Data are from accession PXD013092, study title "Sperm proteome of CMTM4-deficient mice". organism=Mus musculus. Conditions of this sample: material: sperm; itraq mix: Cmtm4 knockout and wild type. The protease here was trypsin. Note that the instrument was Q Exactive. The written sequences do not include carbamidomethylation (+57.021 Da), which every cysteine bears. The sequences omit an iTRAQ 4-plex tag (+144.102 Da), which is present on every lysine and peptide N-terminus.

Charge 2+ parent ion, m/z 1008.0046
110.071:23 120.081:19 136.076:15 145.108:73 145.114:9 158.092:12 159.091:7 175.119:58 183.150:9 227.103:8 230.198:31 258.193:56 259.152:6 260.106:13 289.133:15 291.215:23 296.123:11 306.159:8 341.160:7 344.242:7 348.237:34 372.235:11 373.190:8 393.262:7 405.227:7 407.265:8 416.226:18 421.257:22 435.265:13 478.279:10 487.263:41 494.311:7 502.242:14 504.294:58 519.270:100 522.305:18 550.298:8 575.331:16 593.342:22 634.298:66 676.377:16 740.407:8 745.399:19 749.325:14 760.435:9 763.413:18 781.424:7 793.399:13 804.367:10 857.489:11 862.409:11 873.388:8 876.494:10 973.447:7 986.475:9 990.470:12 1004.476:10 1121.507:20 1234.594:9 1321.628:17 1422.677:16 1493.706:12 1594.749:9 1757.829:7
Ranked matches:
#1 LYTATSLMQIDDNVMR (confidence 0.99)
Modifications: only the fixed ones
Molecular formula: C83[13C]3H143N22[15N]O28S2
Calculated monoisotopic mass: 2013.9985 Da
Error: -1.9 ppm
From protein: Monoacylglycerol lipase ABHD2 (Abhd2, Q9QXM0)
Residues: 294-309
Order not fixed by the main ion series: none
Annotation:
m/z 136.076: Y immonium
m/z 145.108: intact tag
m/z 158.092: y1-NH3
m/z 175.119: y1
m/z 230.198: a1
m/z 258.193: b1
m/z 260.106: int(MQ)
m/z 289.133: y2-NH3
m/z 306.159: y2
m/z 373.190: int(LMQ)
m/z 393.262: a2
m/z 405.227: y3
m/z 421.257: b2
m/z 494.311: a3
m/z 502.242: y4-NH3
m/z 504.294: b3-H2O
m/z 519.270: y4
m/z 522.305: b3
m/z 575.331: b4-H2O
m/z 593.342: b4
m/z 634.298: y5
m/z 676.377: b5-H2O
m/z 749.325: y6
m/z 763.413: b6-H2O
m/z 781.424: b6
m/z 862.409: y7
m/z 876.494: b7-H2O
m/z 973.447: y8-NH3
m/z 990.470: y8
m/z 1121.507: y9
m/z 1234.594: y10
m/z 1321.628: y11
m/z 1422.677: y12
m/z 1493.706: y13
m/z 1594.749: y14
m/z 1757.829: y15